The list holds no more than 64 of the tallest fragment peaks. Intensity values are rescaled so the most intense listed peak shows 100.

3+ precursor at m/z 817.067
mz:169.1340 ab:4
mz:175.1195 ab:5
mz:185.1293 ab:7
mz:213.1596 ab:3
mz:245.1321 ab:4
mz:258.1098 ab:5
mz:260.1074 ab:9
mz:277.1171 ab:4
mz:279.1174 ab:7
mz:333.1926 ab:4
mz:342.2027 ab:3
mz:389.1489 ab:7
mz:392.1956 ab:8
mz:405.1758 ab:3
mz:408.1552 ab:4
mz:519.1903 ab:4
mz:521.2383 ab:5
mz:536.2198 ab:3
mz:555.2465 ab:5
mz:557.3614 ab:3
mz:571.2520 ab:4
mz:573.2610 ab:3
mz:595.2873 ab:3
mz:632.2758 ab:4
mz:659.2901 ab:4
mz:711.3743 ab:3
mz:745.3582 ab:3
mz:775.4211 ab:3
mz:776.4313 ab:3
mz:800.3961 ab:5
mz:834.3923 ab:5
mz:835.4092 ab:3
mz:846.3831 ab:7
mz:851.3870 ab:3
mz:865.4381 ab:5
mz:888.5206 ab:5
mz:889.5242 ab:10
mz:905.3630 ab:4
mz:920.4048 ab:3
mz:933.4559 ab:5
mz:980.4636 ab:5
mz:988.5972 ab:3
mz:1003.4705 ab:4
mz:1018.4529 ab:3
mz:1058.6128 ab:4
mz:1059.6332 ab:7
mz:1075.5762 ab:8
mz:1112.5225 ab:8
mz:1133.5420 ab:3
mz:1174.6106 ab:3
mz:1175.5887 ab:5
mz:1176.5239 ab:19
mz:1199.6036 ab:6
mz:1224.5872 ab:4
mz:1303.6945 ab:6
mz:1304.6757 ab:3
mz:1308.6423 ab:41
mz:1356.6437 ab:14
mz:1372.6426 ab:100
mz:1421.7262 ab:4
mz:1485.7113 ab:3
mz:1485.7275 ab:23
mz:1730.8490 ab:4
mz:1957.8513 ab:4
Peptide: LAMQEFMILPVGAQNFHEAM[Oxidation]R (0.98)
Molecular formula: C108H169N29O30S3
Matched intensity: 53%
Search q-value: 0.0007
Protein match: Beta-enolase isoform X1 (eno3, A0AC58IJ50)
Position in protein: 163-183
Species: Danio rerio
Measured neutral mass: 2448.179 Da
Residues whose order the peaks leave open: L1-A2, M3-Q4, G12-Q14, N15-F16, H17-M20
Identified fragments: 1372.6426 is y12; 1308.6423 is y12-CH4SO; 1485.7275 is y13; 1176.5239 is y10; 1112.5225 is y10-CH4SO; 185.1293 is b2; 389.1489 is int MQE; 175.1195 is y1; 865.4381 is y15^2; 659.2901 is y5; 1003.4705 is y17^2; 1421.7262 is y13-CH4SO; 851.3870 is b7; 1174.6106 is b10; 573.2610 is b5; 920.4048 is y7; 405.1758 is int QEF; 536.2198 is int MQEF

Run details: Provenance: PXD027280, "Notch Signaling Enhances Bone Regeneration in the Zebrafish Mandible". Origin (species): Danio rerio. Experimental condition: material: regenerating mandible tissue. The enzyme used for digestion was trypsin. The data come from Q Exactive HF. Fragment peaks have been charge-reduced to 1+ wherever their charge could be determined.